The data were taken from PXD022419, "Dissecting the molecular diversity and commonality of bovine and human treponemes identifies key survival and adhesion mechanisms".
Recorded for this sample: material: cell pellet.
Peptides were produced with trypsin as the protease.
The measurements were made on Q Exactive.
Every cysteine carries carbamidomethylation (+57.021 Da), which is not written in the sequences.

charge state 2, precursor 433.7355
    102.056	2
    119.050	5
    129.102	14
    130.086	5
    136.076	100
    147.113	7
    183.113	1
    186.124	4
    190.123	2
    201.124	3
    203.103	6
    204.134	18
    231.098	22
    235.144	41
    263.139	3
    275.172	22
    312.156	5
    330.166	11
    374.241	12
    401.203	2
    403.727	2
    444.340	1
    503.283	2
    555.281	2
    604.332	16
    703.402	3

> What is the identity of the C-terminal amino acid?
Lysine, K.

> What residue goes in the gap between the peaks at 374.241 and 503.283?
The interval measures 129.042 and matches glutamate (E), residue mass 129.043.

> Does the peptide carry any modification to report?
No.

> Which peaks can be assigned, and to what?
{"y1 +K": 147.113, "y2 +G": 204.134, "y3 +A": 275.172, "y4 +V": 374.241, "y5 +E": 503.283, "y6 +T": 604.332, "y7 +V": 703.402, "b2 +YV": 263.139, "y1-H2O": 129.102, "y1-NH3": 130.086, "y2-H2O": 186.124, "a2": 235.144, "int VT-H2O": 183.113, "int VT": 201.124, "int TE-CO": 203.103, "int TE": 231.098, "int VTE-H2O": 312.156, "int VTE": 330.166, "int TEVA": 401.203, "imm(E)": 102.056, "imm(Y)": 136.076}

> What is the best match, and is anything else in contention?
YVTEVAGK
Posterior probability: 0.99

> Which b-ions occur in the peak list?
b2.

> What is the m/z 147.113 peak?
m/z 147.113 = y1; the last residue (K), charge 1+.

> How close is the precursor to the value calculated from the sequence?
Theoretical m/z 433.7345; mass error +2.2 ppm.

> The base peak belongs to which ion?
What appears at m/z 136.076 is imm(Y), namely the immonium ion of tyrosine.